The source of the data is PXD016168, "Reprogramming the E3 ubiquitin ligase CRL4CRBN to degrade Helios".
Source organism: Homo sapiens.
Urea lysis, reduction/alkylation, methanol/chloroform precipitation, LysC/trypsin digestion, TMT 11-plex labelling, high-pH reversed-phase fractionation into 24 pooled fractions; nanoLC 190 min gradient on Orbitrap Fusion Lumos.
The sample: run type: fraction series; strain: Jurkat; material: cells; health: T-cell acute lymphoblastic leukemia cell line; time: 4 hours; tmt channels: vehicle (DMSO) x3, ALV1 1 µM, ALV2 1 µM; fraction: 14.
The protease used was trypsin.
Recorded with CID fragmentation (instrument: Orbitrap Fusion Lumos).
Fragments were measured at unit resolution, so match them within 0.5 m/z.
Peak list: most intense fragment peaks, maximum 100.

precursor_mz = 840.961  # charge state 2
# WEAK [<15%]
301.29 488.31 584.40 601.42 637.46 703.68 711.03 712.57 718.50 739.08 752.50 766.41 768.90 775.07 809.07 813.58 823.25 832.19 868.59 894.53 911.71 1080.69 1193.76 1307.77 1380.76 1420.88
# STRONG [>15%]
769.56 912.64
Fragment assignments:
* 488.31 = y(4)
* 601.42 = y(5)
* 769.56 = y(7)
* 1380.76 = y(13)
* 301.29 = b(1)
* 813.58 = b(6)
* 912.64 = b(7)
* 1193.76 = b(10)
* 1307.77 = b(11)
* 1420.88 = b(12)
* 752.50 = y(7)-NH3
* 894.53 = b(7)-H2O
Top hit: (tmt)-APGEQTVPALNLQN - confident
Share of listed intensity explained: 87%
Cleavages seen: 7 of 13
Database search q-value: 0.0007
Protein match: FACT complex subunit SPT16 (SUPT16H, Q9Y5B9)
Position in protein: 607-620
Neutral mass: 1679.907 Da
Specificity: one end was not made by the enzyme
Stretches of unproven order: P2-T6, P8-A9, Q13-N14